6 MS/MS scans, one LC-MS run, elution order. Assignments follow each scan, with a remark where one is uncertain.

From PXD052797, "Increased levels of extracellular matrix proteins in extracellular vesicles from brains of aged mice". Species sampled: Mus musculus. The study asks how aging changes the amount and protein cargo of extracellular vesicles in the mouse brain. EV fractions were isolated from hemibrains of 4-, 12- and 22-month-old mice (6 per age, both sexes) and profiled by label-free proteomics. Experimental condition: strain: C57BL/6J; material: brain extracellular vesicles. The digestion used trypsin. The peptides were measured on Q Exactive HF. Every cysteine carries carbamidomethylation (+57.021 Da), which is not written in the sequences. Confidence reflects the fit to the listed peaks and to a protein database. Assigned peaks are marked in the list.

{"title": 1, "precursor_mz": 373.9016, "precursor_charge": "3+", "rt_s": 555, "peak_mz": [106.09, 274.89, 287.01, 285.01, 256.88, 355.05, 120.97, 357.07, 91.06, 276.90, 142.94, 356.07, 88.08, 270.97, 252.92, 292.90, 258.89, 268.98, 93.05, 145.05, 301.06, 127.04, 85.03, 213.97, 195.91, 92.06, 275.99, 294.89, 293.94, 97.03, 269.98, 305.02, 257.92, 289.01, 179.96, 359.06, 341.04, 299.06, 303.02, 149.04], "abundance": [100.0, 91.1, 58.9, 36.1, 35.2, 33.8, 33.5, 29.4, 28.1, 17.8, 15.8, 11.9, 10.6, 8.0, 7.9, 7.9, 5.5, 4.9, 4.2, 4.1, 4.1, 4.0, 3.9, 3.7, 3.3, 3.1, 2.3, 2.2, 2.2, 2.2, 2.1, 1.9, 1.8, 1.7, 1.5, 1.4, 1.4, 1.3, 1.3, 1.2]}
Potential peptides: unassigned
Neutral mass: 1118.683 Da

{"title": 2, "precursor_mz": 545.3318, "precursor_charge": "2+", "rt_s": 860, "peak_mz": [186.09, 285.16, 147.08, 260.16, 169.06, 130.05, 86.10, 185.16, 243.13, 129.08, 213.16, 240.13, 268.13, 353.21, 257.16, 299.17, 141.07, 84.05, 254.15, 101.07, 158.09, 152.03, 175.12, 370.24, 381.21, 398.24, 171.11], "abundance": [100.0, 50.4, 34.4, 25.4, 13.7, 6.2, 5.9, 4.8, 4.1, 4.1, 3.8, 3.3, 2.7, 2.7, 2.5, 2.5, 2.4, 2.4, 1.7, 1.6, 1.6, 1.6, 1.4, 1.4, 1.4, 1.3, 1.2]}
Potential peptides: unassigned
Neutral mass: 1088.649 Da

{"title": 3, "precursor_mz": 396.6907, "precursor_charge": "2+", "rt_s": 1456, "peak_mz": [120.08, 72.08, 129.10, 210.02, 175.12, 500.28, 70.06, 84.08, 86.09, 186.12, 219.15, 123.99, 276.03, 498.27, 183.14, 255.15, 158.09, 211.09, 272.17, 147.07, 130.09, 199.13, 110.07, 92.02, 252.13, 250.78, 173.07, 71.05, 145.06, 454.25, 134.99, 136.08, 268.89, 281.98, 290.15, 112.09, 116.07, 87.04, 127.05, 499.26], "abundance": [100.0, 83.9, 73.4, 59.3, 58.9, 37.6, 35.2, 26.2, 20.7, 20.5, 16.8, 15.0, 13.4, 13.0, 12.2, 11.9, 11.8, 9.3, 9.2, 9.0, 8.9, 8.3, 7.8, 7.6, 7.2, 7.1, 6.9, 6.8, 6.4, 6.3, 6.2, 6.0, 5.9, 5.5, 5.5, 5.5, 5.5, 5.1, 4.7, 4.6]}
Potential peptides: unknown
Neutral mass: 791.367 Da

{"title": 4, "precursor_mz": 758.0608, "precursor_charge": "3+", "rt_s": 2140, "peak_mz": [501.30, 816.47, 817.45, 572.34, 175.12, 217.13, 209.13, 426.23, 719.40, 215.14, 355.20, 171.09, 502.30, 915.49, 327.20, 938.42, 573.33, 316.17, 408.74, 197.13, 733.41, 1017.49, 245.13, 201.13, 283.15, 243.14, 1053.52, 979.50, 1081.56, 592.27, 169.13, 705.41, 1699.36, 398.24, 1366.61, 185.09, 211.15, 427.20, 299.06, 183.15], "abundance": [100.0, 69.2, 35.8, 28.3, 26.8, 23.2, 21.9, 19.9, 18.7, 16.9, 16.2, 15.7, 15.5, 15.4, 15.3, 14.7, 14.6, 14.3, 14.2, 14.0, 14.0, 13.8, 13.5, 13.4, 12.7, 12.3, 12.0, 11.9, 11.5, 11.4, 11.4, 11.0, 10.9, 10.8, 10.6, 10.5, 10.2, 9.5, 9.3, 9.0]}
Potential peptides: no confident match
Neutral mass: 2271.161 Da

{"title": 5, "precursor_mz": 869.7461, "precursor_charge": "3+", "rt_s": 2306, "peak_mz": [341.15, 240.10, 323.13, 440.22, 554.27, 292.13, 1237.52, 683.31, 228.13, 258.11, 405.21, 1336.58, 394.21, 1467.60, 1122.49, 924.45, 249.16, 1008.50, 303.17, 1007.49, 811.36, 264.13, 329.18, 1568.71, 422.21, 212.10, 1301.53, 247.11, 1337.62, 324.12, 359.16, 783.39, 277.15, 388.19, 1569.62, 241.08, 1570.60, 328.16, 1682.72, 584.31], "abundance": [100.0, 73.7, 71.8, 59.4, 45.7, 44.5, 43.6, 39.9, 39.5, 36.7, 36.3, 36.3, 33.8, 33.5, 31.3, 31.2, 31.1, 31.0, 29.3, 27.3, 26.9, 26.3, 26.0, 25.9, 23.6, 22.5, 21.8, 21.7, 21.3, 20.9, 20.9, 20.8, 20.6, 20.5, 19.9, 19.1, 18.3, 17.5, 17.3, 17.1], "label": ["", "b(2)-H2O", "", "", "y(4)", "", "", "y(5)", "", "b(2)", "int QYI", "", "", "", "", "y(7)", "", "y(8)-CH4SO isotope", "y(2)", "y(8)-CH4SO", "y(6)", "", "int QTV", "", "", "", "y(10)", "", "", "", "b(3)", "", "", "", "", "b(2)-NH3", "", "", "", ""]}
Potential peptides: {"EQTVQYILTMVDDM(ox)LQENHQR": "highly likely, 85%"}
Molecular formula: C109H175N31O39S2; Explained intensity: 36%; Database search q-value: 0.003; From protein: V-type proton ATPase subunit H (Atp6v1h, Q8BVE3); Neutral mass: 2606.216 Da; Order not fixed by the main ion series: E1-Q2, V4-V11, D12-M14, N18-H19, Q20-R21

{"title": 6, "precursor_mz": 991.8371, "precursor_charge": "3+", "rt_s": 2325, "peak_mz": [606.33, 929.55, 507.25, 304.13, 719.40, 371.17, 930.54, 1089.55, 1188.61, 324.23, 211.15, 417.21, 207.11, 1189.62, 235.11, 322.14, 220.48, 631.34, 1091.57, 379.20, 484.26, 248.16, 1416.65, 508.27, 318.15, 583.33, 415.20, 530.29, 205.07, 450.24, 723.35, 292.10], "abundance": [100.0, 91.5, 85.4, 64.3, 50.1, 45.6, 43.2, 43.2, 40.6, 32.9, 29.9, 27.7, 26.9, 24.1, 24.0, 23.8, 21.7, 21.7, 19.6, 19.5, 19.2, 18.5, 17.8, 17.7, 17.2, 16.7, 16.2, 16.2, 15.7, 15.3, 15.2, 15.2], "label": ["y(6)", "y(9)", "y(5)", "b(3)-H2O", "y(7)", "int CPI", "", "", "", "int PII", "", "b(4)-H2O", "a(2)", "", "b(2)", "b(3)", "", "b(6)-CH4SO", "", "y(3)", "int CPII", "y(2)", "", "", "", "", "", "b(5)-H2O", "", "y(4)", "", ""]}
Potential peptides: {"YASILM(ox)GISDGVGTLSGM(ox)VCPIIVGAMTK": "highly likely, 90%"}
Molecular formula: C128H217N31O41S4; Explained intensity: 66%; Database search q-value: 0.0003; From protein: Vesicular glutamate transporter 2 (Slc17a6, Q8BLE7); Neutral mass: 2972.489 Da; Order not fixed by the main ion series: Y1-A2, I4-C20, P21-I22, T28-K29